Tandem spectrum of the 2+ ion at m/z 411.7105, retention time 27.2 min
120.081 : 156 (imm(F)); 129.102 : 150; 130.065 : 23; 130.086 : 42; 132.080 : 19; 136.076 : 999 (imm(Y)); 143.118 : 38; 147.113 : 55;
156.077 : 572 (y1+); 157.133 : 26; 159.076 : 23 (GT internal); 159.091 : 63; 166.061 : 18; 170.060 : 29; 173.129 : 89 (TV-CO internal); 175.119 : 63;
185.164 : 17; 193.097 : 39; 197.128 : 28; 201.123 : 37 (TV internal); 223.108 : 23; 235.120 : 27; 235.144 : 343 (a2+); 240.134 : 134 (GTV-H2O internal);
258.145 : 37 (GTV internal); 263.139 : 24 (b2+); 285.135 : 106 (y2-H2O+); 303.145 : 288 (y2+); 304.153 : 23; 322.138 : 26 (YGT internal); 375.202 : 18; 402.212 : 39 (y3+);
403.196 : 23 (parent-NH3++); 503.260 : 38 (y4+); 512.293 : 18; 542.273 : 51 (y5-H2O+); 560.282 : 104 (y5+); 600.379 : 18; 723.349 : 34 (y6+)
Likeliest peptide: VYGTVFH [0.99]
Modifications: none; Elemental formula: C40H55N9O10; Mass error: -0.9 ppm; Matched intensity: 81%; Bond coverage: 6 of 6; Peptide ends: one end was not made by the enzyme

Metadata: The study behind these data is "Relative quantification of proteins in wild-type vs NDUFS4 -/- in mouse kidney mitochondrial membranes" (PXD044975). The biological material was derived from Mus musculus. Sample details: material: kidney mitochondrial membranes; genotype: wild type; health: healthy; time: age 4-5 weeks. enzyme=trypsin. Instrument and fragmentation method: Q Exactive HF, HCD.